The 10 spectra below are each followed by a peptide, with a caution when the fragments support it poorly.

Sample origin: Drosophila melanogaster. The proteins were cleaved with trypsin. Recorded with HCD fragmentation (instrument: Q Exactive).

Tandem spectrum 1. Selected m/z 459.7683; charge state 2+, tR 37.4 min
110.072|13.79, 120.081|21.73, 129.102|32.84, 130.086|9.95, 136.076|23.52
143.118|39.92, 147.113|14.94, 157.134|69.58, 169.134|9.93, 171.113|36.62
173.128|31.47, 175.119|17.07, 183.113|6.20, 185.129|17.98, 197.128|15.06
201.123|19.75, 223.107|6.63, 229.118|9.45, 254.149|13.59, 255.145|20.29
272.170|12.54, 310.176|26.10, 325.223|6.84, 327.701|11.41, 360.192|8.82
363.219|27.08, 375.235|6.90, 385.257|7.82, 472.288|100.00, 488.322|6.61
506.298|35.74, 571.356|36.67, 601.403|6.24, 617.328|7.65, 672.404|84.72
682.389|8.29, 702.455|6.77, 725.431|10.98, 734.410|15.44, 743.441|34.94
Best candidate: AIVEPVYK (98%)
Modifications: none
Theoretical neutral mass: 917.5222 Da
Bond coverage: 4 of 7
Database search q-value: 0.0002
Fragment matches:
ion	m/z
y1-H2O	129.102
y1-NH3	130.086
imm(Y)	136.076
y1	147.113
a2	157.134
b2	185.129
y2	310.176
int. PVY	360.192
y4	506.298
y5-H2O	617.328
y6	734.410

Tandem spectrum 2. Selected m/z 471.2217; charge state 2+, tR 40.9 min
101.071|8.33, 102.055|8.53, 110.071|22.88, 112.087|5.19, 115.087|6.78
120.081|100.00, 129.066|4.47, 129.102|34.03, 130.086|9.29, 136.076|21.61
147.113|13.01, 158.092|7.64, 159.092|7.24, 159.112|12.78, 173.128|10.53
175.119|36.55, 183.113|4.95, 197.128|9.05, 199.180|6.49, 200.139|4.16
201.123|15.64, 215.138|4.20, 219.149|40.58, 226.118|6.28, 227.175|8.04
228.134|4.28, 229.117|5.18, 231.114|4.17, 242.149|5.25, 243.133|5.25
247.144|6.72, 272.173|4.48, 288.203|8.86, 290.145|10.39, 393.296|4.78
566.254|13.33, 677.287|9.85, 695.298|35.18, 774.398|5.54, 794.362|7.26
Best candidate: FVEFEDR (98%)
Modifications: none
Theoretical neutral mass: 940.4290 Da
Bond coverage: 5 of 6
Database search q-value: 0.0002
Fragment matches:
ion	m/z
imm(E)	102.055
imm(R-NH3)	112.087
imm(F)	120.081
y1-NH3	158.092
y1	175.119
int. VE-CO	201.123
a2	219.149
int. VE	229.117
b2	247.144
y2	290.145
y4	566.254
y5-H2O	677.287
y5	695.298
y6	794.362

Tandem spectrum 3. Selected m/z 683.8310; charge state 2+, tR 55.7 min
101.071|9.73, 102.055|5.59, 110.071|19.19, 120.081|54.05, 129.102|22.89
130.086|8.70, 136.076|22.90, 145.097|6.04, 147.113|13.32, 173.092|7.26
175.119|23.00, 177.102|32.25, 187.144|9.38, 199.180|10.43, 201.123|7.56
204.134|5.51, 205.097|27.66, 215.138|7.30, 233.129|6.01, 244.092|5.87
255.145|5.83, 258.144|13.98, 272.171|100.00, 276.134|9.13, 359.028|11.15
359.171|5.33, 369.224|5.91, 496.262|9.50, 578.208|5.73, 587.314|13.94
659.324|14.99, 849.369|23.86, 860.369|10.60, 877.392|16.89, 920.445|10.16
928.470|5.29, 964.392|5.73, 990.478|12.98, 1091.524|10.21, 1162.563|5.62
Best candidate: GFATLW[+31.9898]YSHPR (90%)
Modifications: dioxidation on W6
Theoretical neutral mass: 1365.6466 Da
Bond coverage: 8 of 10
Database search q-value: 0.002
Fragment matches:
ion	m/z
imm(H)	110.071
imm(F)	120.081
imm(Y)	136.076
int. AT-CO	145.097
int. AT	173.092
y1	175.119
a2	177.102
int. TL-CO	187.144
b2	205.097
int. TL	215.138
y2-NH3	255.145
y2	272.171
b3	276.134
b4-H2O	359.171
y4	496.262
y5	659.324
y6-NH3	860.369
y6	877.392
y7	990.478
y8	1091.524
y9	1162.563

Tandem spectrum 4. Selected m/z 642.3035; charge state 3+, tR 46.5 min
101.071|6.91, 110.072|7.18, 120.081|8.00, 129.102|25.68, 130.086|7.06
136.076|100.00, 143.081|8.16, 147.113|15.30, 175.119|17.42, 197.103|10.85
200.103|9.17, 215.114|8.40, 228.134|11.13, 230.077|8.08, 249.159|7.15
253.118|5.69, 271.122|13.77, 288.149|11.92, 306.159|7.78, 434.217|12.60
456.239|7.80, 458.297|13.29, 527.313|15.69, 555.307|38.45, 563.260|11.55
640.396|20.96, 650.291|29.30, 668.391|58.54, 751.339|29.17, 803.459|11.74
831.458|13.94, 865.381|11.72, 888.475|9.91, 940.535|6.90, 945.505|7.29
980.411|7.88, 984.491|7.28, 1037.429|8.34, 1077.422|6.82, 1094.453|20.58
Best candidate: MRPAVLYGGN[+0.9840]NTSEQMR (90%); or MRPAVLYGGNN[+0.9840]TSEQMR (5%)
The doubt is over which residue is modified.
Modifications: deamidation on N10
Theoretical neutral mass: 1923.8931 Da
Bond coverage: 14 of 16
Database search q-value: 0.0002
Fragment matches for the first candidate:
ion	m/z
imm(Q)	101.071
imm(Y)	136.076
y1	175.119
int. N[+0.9840]N	230.077
b2-NH3	271.122
b2	288.149
y2	306.159
y3	434.217
b4	456.239
a5	527.313
b5	555.307
y4	563.260
a6	640.396
y5	650.291
b6	668.391
y6	751.339
a7	803.459
b7	831.458
y7	865.381
b8	888.475
b9	945.505
y8	980.411
y9	1037.429
y10-NH3	1077.422
y10	1094.453

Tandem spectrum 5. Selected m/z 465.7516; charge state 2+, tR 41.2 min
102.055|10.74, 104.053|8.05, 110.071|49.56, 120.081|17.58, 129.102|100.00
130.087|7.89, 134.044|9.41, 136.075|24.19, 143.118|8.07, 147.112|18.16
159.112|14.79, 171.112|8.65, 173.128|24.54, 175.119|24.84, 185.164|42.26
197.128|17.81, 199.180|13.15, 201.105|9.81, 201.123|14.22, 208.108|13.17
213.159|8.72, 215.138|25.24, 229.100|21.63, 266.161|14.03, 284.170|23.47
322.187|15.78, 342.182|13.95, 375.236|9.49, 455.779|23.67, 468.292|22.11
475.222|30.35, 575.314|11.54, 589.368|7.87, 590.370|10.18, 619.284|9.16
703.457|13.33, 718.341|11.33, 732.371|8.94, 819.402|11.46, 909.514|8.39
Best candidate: VLDKPMLD (35%); or none of these (65%)
Fragment matches:
ion	m/z
imm(M)	104.053
y1	134.044
a2	185.164
b2	213.159
y4	475.222
y6	718.341

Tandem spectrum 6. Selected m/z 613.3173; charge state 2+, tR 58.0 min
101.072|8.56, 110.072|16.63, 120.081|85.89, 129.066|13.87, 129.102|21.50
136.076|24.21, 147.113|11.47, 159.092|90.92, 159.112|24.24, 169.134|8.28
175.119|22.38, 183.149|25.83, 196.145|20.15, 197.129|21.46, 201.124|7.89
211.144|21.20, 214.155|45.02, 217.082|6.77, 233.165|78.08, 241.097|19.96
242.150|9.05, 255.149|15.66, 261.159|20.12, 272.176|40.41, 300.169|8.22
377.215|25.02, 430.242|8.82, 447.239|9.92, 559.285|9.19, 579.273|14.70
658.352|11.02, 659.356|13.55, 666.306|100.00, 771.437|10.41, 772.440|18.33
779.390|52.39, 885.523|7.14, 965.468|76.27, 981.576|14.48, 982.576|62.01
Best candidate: FIWISSDTTR (90%)
Modifications: none
Theoretical neutral mass: 1224.6139 Da
Bond coverage: 6 of 9
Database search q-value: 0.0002
Fragment matches:
ion	m/z
imm(F)	120.081
imm(W)	159.092
y1	175.119
int. IS	201.124
int. DT	217.082
a2	233.165
b2	261.159
int. IW-CO	272.176
int. IW	300.169
y3	377.215
b3	447.239
y5	579.273
y6	666.306
y7	779.390
y8	965.468

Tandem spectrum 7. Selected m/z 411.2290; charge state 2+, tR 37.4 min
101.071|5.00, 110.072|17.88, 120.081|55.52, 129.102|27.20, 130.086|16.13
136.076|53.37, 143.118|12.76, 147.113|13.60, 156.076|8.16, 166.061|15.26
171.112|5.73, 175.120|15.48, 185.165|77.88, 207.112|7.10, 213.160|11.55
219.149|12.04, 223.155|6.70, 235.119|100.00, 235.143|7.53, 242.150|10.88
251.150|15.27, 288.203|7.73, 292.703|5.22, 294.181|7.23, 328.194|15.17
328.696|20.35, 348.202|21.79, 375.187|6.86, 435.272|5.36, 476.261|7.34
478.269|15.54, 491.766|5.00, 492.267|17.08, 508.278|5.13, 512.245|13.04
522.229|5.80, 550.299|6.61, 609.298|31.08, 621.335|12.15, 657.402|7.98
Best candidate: VLPHLQD (40%); or LGTDFIR (30%); or none of these (30%)
More than one peptide fits the precursor and some of the fragments.
Fragment matches for the first candidate:
ion	m/z
imm(Q)	101.071
imm(H)	110.072
a2	185.165
b2	213.160
int. LPH	348.202
y3	375.187
int. PHLQ	476.261
y4	512.245
y5	609.298

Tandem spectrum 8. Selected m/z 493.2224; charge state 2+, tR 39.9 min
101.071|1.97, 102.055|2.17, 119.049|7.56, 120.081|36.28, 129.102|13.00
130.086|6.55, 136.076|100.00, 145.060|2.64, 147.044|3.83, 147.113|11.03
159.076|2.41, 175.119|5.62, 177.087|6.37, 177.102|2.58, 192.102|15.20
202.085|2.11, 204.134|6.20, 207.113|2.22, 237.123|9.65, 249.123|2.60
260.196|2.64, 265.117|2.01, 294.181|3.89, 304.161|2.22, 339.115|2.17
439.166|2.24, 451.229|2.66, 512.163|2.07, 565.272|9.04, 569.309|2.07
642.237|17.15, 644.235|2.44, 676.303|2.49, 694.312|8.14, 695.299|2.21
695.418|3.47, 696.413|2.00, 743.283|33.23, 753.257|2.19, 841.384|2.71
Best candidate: SGFENFER (95%)
Modifications: none
Theoretical neutral mass: 984.4301 Da
Bond coverage: 6 of 7
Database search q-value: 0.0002
Fragment matches:
ion	m/z
imm(E)	102.055
imm(F)	120.081
b2	145.060
y1	175.119
y2	304.161
y3	451.229
y4	565.272
y5-H2O	676.303
y5	694.312
y6	841.384

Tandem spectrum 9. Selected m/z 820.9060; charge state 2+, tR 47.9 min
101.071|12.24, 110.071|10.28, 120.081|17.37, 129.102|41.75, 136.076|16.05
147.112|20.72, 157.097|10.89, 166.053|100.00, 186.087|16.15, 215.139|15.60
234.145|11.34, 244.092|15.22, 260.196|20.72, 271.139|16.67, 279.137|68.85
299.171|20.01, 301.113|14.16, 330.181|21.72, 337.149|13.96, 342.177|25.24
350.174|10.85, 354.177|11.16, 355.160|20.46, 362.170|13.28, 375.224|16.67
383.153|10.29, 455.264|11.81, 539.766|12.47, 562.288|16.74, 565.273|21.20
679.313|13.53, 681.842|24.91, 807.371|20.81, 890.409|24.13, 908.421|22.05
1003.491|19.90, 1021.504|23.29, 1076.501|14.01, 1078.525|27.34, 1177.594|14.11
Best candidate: LADHQNQTIGVNALM[+15.9949] (99%)
Modifications: oxidation on M15
Theoretical neutral mass: 1639.7988 Da
Bond coverage: 10 of 14
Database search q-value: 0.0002
Fragment matches:
ion	m/z
imm(Q)	101.071
imm(H)	110.071
int. GV-CO	129.102
int. GV	157.097
y1	166.053
int. NA	186.087
y2-CH4SO	215.139
int. GVN	271.139
y2	279.137
int. NAL	299.171
int. GVNA	342.177
y3	350.174
b10++	539.766
b5	565.273
b6	679.313
b13++	681.842
b7	807.371
b8-H2O	890.409
b8	908.421
b9-H2O	1003.491
b9	1021.504
b10	1078.525
b11	1177.594

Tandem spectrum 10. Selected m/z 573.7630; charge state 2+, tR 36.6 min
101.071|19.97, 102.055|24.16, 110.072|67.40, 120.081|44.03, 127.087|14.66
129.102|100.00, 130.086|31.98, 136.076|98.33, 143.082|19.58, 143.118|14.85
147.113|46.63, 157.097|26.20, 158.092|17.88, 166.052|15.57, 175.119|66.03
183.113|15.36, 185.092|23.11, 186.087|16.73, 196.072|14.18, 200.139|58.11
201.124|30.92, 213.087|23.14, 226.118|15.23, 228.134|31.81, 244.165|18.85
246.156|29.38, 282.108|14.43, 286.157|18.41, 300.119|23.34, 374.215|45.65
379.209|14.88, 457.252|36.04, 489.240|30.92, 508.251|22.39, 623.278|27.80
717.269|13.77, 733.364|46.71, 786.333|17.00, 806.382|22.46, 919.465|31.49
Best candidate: SPDNPFN[+0.9840]QAR (98%)
Modifications: deamidation on N7
Theoretical neutral mass: 1145.5102 Da
Bond coverage: 7 of 9
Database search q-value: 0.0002
Fragment matches:
ion	m/z
imm(Q)	101.071
imm(F)	120.081
a2	157.097
y1-NH3	158.092
y1	175.119
b2	185.092
y2	246.156
b3-H2O	282.108
b3	300.119
y3	374.215
y4	489.240
y6	733.364